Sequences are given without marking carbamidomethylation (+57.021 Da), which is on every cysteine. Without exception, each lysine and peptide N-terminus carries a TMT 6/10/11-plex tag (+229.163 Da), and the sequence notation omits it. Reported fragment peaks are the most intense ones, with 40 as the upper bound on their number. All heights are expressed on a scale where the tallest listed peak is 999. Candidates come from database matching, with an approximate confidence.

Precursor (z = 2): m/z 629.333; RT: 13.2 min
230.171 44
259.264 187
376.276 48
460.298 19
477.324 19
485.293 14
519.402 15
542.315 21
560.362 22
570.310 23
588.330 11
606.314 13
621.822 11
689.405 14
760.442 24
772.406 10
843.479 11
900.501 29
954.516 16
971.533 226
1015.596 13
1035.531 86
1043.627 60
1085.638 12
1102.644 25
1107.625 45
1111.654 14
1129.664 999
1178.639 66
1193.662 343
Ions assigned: 230.171 is cleaved tag, 376.276 is y_1, 460.298 is y_2-NH3, 477.324 is y_2, 560.362 is y_3-CH4SO, 570.310 is b_4-CH4SO, 689.405 is y_4-CH4SO, 760.442 is y_5-CH4SO
Proposed peptides:
  GM[Oxidation]AEM[Oxidation]TK	90%
Mods: oxidation on M2 and oxidation on M5
Molecular formula: C46[13C]8H94N10[15N]2O17S2
Calculated monoisotopic mass: 1256.6510 Da
Intensity explained: 9%
Cleavages seen: 2 of 6
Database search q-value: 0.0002
Organism: Bacillus subtilis
Observed mass: 1256.651 Da
Order not fixed by the main ion series: G1-M5

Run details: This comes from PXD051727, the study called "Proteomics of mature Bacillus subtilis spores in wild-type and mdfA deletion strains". The sample under study is from Bacillus subtilis PY79. The sample: strain: PY79; material: mature spores; extract: high pH reversed-phase peptide fraction; fraction: 2. For digestion, trypsin was used. Spectra from Orbitrap Fusion.